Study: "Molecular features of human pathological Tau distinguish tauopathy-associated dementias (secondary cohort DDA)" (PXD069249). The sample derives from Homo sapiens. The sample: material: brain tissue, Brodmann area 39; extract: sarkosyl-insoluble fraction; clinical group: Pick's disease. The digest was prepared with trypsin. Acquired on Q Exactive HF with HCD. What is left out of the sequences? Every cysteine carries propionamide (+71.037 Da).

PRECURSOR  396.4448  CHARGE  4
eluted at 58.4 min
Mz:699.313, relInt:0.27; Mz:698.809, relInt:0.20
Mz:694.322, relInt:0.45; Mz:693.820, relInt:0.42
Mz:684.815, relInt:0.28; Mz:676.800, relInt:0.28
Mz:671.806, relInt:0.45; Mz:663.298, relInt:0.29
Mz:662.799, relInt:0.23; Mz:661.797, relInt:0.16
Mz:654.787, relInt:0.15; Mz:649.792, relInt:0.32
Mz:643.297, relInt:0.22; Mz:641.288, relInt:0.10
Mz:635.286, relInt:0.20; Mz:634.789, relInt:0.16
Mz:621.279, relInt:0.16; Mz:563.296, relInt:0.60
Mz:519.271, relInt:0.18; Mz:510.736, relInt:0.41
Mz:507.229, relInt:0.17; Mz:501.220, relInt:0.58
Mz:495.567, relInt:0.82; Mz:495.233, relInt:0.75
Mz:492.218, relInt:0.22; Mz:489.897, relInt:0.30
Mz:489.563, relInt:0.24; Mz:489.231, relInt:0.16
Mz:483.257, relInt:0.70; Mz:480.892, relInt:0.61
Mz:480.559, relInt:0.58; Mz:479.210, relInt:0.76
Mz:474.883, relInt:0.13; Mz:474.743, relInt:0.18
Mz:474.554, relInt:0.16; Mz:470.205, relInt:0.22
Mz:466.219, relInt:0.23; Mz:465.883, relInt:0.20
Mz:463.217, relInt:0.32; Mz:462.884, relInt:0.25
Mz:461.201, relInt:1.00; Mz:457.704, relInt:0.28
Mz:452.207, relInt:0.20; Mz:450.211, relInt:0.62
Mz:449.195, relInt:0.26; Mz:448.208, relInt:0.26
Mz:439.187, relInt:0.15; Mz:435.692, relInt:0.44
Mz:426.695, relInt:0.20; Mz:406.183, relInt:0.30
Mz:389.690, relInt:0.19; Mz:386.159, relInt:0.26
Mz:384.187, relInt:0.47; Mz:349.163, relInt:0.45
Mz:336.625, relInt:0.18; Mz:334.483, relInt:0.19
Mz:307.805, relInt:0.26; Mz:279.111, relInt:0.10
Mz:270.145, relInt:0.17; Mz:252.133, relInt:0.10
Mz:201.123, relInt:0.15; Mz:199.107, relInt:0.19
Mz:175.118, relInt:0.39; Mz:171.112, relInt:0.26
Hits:
1) VPTANVSVVDLTCR with a calcium ion in place of two protons (+37.947 Da); the site is not settled - 0.90
From protein: Glyceraldehyde-3-phosphate dehydrogenase (GAPDH, P04406) | Species: Homo sapiens
Peak annotations:
175.118: y1
349.163: y2
450.211: y3
563.296: y4
457.704: y7++
501.220: y8++
643.297: y11++
693.820: y12++
483.257: b5
449.195: y7-NH3++
492.218: y8-H2O++
634.789: y11-NH3++
684.815: y12-H2O++
252.133: int(PTA-H2O)
270.145: int(PTA)
384.187: int(PTAN)
635.286: y11-NH3++ iso1
694.322: y12++ iso1